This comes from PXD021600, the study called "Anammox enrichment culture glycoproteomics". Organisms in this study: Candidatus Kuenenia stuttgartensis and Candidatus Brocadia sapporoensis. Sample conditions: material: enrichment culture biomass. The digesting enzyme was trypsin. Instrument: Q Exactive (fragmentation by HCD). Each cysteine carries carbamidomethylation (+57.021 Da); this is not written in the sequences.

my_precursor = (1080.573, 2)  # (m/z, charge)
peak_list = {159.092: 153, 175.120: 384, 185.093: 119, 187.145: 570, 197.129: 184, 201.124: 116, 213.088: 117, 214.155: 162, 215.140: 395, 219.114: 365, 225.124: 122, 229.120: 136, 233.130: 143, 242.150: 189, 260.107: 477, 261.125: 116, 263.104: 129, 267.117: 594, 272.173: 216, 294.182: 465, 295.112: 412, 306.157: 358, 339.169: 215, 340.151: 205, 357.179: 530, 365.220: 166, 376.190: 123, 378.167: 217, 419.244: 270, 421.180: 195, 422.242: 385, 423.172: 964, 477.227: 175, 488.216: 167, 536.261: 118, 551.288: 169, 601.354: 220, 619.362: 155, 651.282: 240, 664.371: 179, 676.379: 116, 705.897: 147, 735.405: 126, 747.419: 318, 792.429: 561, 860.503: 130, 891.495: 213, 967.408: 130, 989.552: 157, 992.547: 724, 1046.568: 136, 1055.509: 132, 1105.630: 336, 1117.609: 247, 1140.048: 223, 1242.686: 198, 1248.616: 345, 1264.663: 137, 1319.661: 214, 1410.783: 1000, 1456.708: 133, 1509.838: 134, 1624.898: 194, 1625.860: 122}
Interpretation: YMQIDVPAHITVGALEGAFK - 0.90
Modified residues: none; Calculated mass: 2159.1085 Da; Explained intensity: 69%; Bonds covered: 16 of 19; Observed mass: 2159.131 Da; Order not shown by the fragments: Y1-M2, P7-A8, F19-K20
Peaks accounted for: int IT-CO = 187.15; int VP = 197.13; int TV = 201.12; int QI-CO = 214.16; int IT = 215.14; int AF = 219.11; int ID = 229.12; int QI = 242.15; int MQ = 260.11; a2 = 267.12; y2 = 294.18; b2 = 295.11; int PAH = 306.16; int QID = 357.18; y3 = 365.22; int PAHI = 419.24; y4 = 422.24; b3 = 423.17; int MQID = 488.22; b4 = 536.26; y5 = 551.29; int PAHITV = 619.36; b5 = 651.28; y6 = 664.37; y14²⁺ = 705.90; y7 = 735.41; y8 = 792.43; y9 = 891.50; y10 = 992.55; b9 = 1055.51; y11 = 1105.63; y12 = 1242.69; y14 = 1410.78; y15 = 1509.84; y16 = 1624.90